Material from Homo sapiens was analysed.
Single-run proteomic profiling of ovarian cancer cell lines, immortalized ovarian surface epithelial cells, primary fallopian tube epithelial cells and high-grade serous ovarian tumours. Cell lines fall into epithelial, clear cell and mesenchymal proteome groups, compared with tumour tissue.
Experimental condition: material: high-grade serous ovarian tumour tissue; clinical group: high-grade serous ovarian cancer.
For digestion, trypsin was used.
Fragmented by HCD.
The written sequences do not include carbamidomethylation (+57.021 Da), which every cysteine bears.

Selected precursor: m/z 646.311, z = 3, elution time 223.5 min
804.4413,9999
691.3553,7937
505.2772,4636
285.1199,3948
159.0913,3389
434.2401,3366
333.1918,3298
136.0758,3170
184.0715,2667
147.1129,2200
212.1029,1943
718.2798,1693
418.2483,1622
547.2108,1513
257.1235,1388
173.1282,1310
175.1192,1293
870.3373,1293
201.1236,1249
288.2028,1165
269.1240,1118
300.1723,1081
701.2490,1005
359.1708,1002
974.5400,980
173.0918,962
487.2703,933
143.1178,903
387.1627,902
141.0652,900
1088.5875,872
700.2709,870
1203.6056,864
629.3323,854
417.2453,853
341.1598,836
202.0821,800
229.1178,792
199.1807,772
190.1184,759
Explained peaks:
mz,ion
147.1129,y1 +K
333.1918,y2 +W
434.2401,y3 +T
505.2772,y4 +A
691.3553,y5 +W
804.4413,y6 +I
974.5400,y8 +GI
1088.5875,y9 +N
1203.6056,y10 +D
202.0821,b2 +(carb)-AS
487.2703,y4-H2O
184.0715,b2-H2O
285.1199,b3-H2O
173.0918,internal AT
212.1029,internal PN
269.1240,internal PNG
300.1723,internal IW
341.1598,internal WAT-H2O
359.1708,internal WAT
547.2108,internal PNGYD
136.0758,immonium Y
159.0913,immonium W
Possible sequences:
1. (carb)-ASTPNGYDNGIIWATWK 0.99
Chemical formula: C88H125N23O27 | Calculated monoisotopic mass: 1935.9115 Da | Explained intensity: 75% | Protein: Fibrinogen gamma chain (FGG, P02679) | Residues: 383-399 | Residues whose order the peaks leave open: A1-S2, T3-Y7, G10-I11